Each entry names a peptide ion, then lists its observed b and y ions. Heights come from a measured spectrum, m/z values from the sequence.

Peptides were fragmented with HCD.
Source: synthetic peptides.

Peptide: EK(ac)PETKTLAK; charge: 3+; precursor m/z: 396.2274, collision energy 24
147.113	3	y_1
199.108	3	b_3++
218.150	2	y_2
300.155	3	b_2
331.216	9	y_6++
395.737	2	y_7++
432.282	5	y_4
444.263	100	y_8++
529.316	2	y_9++
560.377	1	y_5
661.424	8	y_6
790.467	4	y_7

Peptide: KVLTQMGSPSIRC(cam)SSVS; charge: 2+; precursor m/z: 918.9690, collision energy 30
106.050	2	y_1
228.171	18	b_2
341.255	35	b_3
442.302	16	b_4
570.361	15	b_5
649.866	5	b_12++
695.314	24	y_6
701.401	25	b_6
758.423	7	b_7
773.397	5	b_14++
805.387	6	y_15++
808.398	20	y_7
816.913	20	b_15++
845.455	25	b_8
866.448	41	b_16++
895.430	7	y_8
992.483	94	y_9
1079.515	25	y_10
1136.536	100	y_11
1267.577	57	y_12
1395.635	15	y_13
1496.683	17	y_14
1609.767	5	y_15

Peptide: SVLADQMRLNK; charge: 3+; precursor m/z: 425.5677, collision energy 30
147.113	38	y_1
187.108	50	b_2
261.156	9	y_2
374.240	3	y_3
395.224	18	y_6++
452.737	38	y_7++
488.256	87	y_8++
530.341	7	y_4
544.798	100	y_9++
661.381	24	y_5
789.440	23	y_6
904.467	56	y_7
975.504	27	y_8